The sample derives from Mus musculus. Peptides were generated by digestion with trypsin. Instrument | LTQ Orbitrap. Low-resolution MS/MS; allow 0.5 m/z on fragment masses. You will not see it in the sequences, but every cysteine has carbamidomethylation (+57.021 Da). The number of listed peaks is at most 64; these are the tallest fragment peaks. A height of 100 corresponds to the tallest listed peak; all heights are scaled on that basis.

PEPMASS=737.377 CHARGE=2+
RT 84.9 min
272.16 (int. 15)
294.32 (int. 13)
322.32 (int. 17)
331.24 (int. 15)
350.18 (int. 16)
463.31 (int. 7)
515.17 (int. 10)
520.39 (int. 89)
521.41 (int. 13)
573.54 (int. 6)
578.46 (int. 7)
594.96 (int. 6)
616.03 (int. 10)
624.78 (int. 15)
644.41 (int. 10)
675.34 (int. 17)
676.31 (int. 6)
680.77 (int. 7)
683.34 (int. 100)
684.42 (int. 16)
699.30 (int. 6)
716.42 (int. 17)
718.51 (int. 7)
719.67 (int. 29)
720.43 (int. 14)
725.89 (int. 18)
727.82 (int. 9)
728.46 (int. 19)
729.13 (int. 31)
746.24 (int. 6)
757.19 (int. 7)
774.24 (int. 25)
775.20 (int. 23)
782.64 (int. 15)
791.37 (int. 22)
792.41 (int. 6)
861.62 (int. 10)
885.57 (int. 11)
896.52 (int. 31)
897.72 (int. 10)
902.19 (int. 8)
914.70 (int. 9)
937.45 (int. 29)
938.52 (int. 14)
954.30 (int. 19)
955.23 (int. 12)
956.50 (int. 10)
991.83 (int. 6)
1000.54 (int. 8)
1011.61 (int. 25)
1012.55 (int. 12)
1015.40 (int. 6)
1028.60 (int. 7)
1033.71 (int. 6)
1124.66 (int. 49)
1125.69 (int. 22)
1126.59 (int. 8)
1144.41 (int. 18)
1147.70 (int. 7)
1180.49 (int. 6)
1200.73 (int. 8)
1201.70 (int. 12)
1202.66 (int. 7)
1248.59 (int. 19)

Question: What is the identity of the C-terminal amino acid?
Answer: Arginine, written R.

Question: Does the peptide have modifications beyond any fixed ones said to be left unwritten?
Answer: Yes. Present: a heavy SILAC label on R11.

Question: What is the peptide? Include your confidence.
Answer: WYLDNVYPELR[+6.0201]
ID confidence: 99%

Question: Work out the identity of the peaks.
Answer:
294.32 → y2
322.32 → a2
350.18 → b2
463.31 → b3
520.39 → y4
521.41 → y4 isotope
578.46 → b4
644.41 → y10++
675.34 → b5-NH3
676.31 → b5-NH3 isotope
683.34 → y5
684.42 → y5 isotope
728.46 → precursor-H2O++
774.24 → b6-NH3
782.64 → y6
791.37 → b6
792.41 → b6 isotope
896.52 → y7
937.45 → b7-NH3
938.52 → b7-NH3 isotope
954.30 → b7
955.23 → b7 isotope
1011.61 → y8
1012.55 → y8 isotope
1124.66 → y9
1125.69 → y9 isotope
1180.49 → b9